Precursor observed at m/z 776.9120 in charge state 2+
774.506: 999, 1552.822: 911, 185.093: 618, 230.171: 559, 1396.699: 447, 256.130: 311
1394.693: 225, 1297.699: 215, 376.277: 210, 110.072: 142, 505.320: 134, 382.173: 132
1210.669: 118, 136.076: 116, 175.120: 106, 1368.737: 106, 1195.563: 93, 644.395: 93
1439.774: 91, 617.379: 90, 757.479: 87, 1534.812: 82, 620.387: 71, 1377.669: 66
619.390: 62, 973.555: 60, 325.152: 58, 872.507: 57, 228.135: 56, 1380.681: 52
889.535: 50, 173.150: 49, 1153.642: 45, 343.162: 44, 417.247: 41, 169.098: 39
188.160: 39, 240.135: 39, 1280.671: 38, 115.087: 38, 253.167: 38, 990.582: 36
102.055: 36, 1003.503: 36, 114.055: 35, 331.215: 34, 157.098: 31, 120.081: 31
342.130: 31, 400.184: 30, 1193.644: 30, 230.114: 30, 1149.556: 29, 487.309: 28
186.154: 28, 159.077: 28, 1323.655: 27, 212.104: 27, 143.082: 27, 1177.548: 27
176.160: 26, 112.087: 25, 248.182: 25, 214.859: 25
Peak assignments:
376.277,y(1)+ +K[TMT6plex]
505.320,y(2)+ +E
774.506,y(4)+ +LR
889.535,y(5)+ +D
990.582,y(6)+ +T
1153.642,y(7)+ +Y
1210.669,y(8)+ +G
1297.699,y(9)+ +S
1368.737,y(10)+ +A
1439.774,y(11)+ +A
114.055,b(1)+ +[Acetyl]-A
185.093,b(2)+ +A
256.130,b(3)+ +A
343.162,b(4)+ +S
400.184,b(5)+ +G
1177.548,b(11)+
487.309,y(2)-H2O+
644.395,y(3)-NH3+
757.479,y(4)-NH3+
872.507,y(5)-NH3+
973.555,y(6)-NH3+
1193.644,y(8)-NH3+
1280.671,y(9)-NH3+
325.152,b(4)-H2O+
382.173,b(5)-H2O+
157.098,a(2)+
228.135,a(3)+
1149.556,a(11)+
1552.822,precursor+
115.087,int(AA-CO)
143.082,int(AA)
159.077,int(AS)
212.104,int(AAS-H2O)
230.114,int(AAS)
102.055,immonium E
112.087,immonium R-NH3
136.076,immonium Y
230.171,whole tag
Sequence: [Acetyl]-AAASGYTDLREK[TMT6plex] [99%]
Monoisotopic mass: 1551.8096 Da; Explained intensity: 74%; Cleavages seen: 10 of 11; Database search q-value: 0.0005; Protein: RNA demethylase ALKBH5 (ALKBH5, Q6P6C2); Location: 2-13; Taxon: Homo sapiens; Observed mass: 1551.809 Da

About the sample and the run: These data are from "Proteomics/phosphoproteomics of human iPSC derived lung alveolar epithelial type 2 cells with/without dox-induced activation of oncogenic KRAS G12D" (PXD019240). Species sampled: Homo sapiens. Recorded for this sample: strain: iPSC line with NKX2-1 GFP and SFTPC tdTomato reporters; material: iPSC-derived alveolar epithelial type 2 cells; genotype: doxycycline-inducible KRAS G12D in AAVS1; extract: whole proteome; tmt mix: doxycycline vs vehicle. Peptides were generated by digestion with trypsin. Analysis was carried out on Q Exactive HF-X. The peak lists were processed by MaxQuant, which moves fragments of known charge to their 1+ m/z.